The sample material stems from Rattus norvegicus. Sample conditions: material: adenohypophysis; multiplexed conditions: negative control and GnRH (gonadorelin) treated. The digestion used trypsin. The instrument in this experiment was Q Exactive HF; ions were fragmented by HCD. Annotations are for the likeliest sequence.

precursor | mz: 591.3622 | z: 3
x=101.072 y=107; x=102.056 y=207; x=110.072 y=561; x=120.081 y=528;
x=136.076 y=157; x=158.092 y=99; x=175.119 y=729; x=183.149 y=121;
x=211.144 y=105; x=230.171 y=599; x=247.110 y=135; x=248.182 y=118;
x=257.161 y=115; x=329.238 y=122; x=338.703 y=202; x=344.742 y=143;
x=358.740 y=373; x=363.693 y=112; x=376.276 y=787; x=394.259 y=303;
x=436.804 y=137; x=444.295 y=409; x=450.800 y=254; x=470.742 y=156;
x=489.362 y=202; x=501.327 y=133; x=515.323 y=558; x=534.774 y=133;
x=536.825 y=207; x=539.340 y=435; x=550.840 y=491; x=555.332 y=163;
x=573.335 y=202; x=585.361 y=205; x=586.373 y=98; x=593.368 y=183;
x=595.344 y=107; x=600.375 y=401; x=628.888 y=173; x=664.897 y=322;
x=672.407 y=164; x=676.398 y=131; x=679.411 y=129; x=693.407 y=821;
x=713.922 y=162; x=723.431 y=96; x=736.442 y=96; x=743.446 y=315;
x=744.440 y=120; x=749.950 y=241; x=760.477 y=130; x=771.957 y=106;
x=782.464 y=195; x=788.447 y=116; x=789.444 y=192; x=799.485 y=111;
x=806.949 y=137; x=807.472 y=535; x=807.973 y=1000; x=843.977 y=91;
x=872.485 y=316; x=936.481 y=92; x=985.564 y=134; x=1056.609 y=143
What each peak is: [(175.119, "y1"), (444.295, "y4"), (573.335, "y5"), (672.407, "y6"), (743.446, "y7"), (872.485, "y8"), (985.564, "y9"), (1056.609, "y10"), (358.740, "b2^2"), (394.259, "b3^2"), (450.800, "b4^2"), (515.323, "b5^2"), (550.840, "b6^2"), (600.375, "b7^2"), (664.897, "b8^2"), (693.407, "b9^2"), (749.950, "b10^2"), (799.485, "b11^2"), (158.092, "y1-NH3"), (257.161, "y2-NH3"), (555.332, "y5-H2O"), (585.361, "precursor-H2O^3"), (102.056, "imm E"), (230.171, "whole tag")]
Potential peptides:
* [TMT6plex]-K[TMT6plex]EALEAVEGLVR, probability 99%
Molecular formula: C73[13C]8H140N18[15N]2O23 | Monoisotopic mass: 1771.0609 Da | Precursor error: +2.2 ppm | Share of listed intensity explained: 47% | From protein: Cytoskeleton-associated protein 5 (Ckap5, A0A8I6ALB1) | Residues: 297-308 | Neutral mass: 1771.065 Da | Order not fixed by the main ion series: K1-E2